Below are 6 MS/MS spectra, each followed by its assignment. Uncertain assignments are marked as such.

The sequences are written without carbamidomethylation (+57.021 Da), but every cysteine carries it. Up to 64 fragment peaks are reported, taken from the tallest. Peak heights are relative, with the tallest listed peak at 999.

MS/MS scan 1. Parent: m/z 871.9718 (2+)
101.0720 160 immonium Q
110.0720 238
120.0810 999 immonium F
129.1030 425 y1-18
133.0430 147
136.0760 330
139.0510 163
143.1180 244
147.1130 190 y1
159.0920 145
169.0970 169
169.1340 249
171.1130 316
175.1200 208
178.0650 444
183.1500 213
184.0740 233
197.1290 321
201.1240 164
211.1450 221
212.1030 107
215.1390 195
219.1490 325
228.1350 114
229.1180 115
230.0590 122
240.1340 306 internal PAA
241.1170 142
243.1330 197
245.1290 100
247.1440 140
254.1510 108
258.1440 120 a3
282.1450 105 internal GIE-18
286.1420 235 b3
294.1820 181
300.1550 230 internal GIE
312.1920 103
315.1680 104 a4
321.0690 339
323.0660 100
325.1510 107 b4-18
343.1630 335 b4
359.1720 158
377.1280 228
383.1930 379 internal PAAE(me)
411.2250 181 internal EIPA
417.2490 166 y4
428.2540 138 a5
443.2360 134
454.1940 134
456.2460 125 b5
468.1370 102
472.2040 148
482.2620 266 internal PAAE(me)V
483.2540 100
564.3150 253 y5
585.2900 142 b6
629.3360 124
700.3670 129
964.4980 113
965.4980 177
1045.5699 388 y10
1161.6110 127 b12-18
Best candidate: GDLGIEIPAAE(me)VFAAQK
Estimated probability: 0.80

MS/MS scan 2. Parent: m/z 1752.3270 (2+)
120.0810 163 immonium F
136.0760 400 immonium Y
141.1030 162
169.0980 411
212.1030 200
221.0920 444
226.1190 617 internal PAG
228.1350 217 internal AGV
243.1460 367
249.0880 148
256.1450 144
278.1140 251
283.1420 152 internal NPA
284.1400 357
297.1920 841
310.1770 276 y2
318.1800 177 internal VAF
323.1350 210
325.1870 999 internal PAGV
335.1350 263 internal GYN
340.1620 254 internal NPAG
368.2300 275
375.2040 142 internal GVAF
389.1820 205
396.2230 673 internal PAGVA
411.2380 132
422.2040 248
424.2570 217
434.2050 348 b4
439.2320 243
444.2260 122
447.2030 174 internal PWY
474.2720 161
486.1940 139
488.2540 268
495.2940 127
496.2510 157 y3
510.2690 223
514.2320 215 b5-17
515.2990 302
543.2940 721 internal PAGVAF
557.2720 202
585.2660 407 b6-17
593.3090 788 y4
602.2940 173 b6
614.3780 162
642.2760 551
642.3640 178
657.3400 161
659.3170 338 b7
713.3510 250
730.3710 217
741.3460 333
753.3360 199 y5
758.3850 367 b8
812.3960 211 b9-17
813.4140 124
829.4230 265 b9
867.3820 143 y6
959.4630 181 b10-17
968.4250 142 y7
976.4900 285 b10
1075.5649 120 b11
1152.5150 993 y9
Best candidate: VGYNPAGVAFVPISGFNGDNMLEPSTNCPWYK with an M+2 precursor
Estimated probability: 0.70
Could also be: VGYNPAGVAFVPISGFN(deam)GDNMLEPSTNCPWYK with an M+1 precursor (prob. 0.10); VGYNPAGVAFVPISGFNGDN(deam)MLEPSTNCPWYK with an M+1 precursor (prob. 0.05)
The 1 Da shift has two readings: isotope or deamidation.

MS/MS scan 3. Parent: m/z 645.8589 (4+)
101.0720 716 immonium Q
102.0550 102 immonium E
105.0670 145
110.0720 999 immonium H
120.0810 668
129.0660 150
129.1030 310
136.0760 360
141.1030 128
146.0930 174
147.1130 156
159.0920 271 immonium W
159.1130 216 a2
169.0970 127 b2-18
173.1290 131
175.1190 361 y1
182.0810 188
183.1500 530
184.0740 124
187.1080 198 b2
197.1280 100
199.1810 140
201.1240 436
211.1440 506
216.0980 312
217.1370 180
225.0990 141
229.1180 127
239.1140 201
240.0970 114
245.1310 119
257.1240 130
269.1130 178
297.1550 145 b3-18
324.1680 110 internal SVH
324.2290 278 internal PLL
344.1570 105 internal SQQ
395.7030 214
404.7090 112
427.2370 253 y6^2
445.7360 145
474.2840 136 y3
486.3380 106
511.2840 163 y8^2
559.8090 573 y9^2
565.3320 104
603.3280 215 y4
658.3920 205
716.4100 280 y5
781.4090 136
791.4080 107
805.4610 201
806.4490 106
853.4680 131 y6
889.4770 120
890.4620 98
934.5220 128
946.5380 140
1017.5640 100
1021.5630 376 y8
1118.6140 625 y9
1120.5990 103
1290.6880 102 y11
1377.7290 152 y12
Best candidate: VSQQPLLLSVHSATPPAHLEWIR with an M+1 precursor
Estimated probability: 0.90

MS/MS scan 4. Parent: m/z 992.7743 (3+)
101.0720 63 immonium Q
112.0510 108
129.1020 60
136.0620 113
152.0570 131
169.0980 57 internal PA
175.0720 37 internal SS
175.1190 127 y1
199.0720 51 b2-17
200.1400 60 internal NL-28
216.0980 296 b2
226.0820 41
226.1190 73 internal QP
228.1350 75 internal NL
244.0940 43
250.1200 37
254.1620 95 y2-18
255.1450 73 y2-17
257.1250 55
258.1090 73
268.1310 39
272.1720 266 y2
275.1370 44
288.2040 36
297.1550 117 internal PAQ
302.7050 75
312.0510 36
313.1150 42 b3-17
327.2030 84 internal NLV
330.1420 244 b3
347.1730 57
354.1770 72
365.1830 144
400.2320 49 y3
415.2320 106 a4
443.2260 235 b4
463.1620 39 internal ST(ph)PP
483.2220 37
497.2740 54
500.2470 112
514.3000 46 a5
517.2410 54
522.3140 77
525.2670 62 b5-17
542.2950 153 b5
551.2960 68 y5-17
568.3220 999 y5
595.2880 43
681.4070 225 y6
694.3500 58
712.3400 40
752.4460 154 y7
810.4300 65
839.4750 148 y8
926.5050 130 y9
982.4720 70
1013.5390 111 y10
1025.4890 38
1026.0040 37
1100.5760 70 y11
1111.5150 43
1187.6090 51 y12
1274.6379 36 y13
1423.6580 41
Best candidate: SQNLVST(ph)PPST(ph)PSGTSSSSSSSALPAQPR with an M+1 precursor
Estimated probability: 0.25
Could also be: SQNLVST(ph)PPS(ph)TPSGTSSSSSSSALPAQPR with an M+1 precursor (prob. 0.05); SQNLVS(ph)TPPST(ph)PSGTSSSSSSSALPAQPR with an M+1 precursor (prob. 0.05); SQNLVST(ph)PPSTPS(ph)GTSSSSSSSALPAQPR with an M+1 precursor (prob. 0.05)
The doubt is over which residue is modified.

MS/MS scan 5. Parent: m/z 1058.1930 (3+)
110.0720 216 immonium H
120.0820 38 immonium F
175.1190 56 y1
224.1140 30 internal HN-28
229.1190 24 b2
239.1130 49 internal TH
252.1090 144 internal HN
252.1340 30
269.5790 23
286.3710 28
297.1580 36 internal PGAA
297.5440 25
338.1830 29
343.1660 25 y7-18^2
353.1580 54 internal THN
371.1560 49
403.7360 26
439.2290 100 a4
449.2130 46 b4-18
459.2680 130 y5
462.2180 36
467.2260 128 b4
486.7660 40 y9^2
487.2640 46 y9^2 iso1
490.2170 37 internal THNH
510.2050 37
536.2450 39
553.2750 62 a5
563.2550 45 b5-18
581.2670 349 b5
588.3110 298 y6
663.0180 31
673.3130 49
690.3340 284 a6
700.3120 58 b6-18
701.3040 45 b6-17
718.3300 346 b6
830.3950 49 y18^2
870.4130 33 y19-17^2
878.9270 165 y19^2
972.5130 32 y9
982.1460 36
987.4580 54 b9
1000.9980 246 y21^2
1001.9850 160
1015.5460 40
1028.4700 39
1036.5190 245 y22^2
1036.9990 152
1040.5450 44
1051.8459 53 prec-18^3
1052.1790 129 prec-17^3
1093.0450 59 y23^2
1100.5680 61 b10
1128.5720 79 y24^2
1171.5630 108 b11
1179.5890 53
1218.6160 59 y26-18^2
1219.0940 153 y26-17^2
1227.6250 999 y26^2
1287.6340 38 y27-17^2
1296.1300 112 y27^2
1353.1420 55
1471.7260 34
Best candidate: VETHNHPTAIAPFPGAATGSGGEIRDEGAVGR with an M+1 precursor
Estimated probability: 0.90

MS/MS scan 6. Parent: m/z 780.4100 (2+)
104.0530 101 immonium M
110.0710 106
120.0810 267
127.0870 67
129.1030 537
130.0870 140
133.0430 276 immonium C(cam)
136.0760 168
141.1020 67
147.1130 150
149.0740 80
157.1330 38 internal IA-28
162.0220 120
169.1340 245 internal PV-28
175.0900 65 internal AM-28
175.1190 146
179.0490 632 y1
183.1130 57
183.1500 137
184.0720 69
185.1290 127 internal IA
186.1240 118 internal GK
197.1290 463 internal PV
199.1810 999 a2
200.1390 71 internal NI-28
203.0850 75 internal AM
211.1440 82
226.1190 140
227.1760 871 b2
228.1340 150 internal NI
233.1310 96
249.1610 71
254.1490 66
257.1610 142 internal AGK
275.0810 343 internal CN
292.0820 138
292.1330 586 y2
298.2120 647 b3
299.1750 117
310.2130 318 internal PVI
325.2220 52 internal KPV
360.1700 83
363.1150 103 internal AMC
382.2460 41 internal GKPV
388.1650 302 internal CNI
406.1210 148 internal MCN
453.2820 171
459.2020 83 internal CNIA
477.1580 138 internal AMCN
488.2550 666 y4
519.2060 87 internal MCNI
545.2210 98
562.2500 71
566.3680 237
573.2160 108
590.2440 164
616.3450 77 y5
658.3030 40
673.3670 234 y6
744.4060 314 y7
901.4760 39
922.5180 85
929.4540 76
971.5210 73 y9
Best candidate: IIAMCNIAGKPVIC
Estimated probability: 0.99

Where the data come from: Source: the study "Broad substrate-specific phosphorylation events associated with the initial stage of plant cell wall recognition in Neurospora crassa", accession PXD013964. Species sampled: Neurospora crassa. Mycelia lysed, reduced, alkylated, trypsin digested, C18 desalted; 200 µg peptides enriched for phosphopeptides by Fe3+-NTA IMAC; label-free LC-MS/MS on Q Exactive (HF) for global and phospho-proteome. The sample was digested using trypsin.